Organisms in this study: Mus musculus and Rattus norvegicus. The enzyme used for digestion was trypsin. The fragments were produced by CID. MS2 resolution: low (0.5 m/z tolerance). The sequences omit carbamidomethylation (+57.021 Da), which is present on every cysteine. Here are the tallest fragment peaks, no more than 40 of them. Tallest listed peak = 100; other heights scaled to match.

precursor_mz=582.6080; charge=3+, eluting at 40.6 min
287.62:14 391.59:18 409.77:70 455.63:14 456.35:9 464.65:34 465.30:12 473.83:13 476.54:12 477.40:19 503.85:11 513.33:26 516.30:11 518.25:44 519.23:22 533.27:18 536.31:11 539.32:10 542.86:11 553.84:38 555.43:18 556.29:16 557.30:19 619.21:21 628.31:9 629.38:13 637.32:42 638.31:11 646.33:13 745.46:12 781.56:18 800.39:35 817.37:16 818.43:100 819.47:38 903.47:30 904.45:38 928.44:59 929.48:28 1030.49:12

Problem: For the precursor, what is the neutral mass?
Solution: The expression (m/z − 1.00728) × 3 evaluates to 1744.802 Da.

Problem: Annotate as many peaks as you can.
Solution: 477.40 (y4) | 818.43 (y7 +PFP) | 409.77 (y7 2+) | 473.83 (y8 2+ +Q) | 555.43 (y9 2+ +Y) | 536.31 (b4) | 637.32 (b5 +T) | 800.39 (b6 +Y) | 928.44 (b7 +Q) | 464.65 (b7 2+) | 513.33 (b8 2+ +P) | 557.30 (y5-NH3) | 518.25 (b4-H2O) | 638.31 (b5 M+1) | 819.47 (y7 M+1) | 929.48 (b7 M+1)

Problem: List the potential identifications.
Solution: KDYETYQPFPNSTR, probability 0.99

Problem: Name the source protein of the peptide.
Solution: Catenin delta-2 (Ctnnd2, O35927, Mus musculus), residues 1174 to 1187.